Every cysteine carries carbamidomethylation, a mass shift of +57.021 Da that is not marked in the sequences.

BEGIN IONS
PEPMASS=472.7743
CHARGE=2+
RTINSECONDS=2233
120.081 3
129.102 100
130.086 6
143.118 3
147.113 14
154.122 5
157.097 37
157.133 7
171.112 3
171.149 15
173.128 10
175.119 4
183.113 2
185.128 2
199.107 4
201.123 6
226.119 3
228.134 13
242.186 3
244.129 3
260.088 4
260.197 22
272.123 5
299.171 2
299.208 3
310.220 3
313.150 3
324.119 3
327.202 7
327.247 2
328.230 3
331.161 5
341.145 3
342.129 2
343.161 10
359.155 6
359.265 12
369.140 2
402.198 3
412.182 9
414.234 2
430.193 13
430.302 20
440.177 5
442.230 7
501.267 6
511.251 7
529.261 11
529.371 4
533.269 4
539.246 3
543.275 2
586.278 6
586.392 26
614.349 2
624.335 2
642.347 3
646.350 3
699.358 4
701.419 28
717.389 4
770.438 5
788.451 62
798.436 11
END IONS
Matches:
- (+43.01)-LSDGVAVLK [85%]
Formula: C41H73N11O14 | Intensity explained: 71% | Protein: 60 kDa heat shock protein, mitochondrial (Hspd1, P63038) | Location: 397-405 | Protein's organism: Mus musculus | Measured neutral mass: 943.534 Da | Residues the ladder does not order: none
Peak annotations: 129.102 a(1); 130.086 y(1)-17; 143.118 internal-VA-28; 147.113 y(1); 157.097 b(1); 171.112 internal-VA; 226.119 b(2)-18; 228.134 internal-GVA; 242.186 y(2)-18; 244.129 b(2); 260.088 internal-SDG; 260.197 y(2); 272.123 internal-DGV; 327.202 internal-GVAV; 331.161 a(3); 341.145 b(3)-18; 343.161 internal-DGVA; 359.155 b(3); 359.265 y(3); 430.302 y(4); 529.371 y(5); 586.278 b(6); 586.392 y(6); 701.419 y(7); 770.438 y(8)-18; 788.451 y(8); 798.436 b(8)

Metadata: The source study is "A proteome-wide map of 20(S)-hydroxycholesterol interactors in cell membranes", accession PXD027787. Organism: Mus musculus. Sample conditions: strain: NIH3T3; material: cell lysate; extract: biotinylated 20(S)-hydroxycholesterol probe pulldown. Digestion of the proteins employed trypsin. Fragment ions were generated by HCD.